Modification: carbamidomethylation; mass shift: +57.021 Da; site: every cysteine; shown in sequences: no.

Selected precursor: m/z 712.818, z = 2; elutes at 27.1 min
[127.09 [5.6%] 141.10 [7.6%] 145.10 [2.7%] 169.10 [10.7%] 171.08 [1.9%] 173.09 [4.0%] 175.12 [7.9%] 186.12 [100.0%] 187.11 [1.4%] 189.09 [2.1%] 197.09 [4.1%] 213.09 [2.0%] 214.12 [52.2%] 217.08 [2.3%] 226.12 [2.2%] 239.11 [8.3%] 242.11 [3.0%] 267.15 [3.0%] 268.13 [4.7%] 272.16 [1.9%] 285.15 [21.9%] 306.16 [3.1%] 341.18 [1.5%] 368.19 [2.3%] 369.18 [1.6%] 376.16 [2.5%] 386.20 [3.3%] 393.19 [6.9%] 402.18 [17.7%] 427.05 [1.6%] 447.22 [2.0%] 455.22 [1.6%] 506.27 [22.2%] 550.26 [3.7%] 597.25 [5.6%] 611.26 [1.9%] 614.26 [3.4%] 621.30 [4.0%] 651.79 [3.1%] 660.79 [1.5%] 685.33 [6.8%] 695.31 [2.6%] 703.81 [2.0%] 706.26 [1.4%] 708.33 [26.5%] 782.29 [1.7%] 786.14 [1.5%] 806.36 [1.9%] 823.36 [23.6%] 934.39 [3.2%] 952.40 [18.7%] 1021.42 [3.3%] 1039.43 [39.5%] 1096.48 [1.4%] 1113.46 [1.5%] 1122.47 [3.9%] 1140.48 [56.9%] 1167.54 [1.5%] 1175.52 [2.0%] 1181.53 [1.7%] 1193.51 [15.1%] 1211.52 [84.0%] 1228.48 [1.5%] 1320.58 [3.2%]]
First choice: NVATSEDSDLSMR
Assignment confidence: 0.99
Molecular formula: C55H93N17O25S
Theoretical neutral mass: 1423.6249 Da
Measured neutral mass: 1423.621 Da
Order not fixed by the main ion series: N1-V2
Annotation:
145.10: int. AT-CO
171.08: int. TS-H2O
173.09: int. AT
175.12: y1
186.12: a2
189.09: int. TS
197.09: b2-NH3
214.12: b2
217.08: int. SE
267.15: b3-H2O
268.13: b3-NH3
272.16: int. VAT
285.15: b3
306.16: y2
368.19: b4-H2O
369.18: b4-NH3
376.16: y3-NH3
386.20: b4
393.19: y3
455.22: b5-H2O
506.27: y4
597.25: y11-H2O++
621.30: y5
703.81: prec-H2O++
708.33: y6
823.36: y7
934.39: y8-H2O
952.40: y8
1021.42: y9-H2O
1039.43: y9
1122.47: y10-H2O
1140.48: y10
1193.51: y11-H2O
1211.52: y11

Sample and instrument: Recorded for this sample: run type: standard. Fragmentation technique: HCD. No biological sample was used; the peptides were synthesised.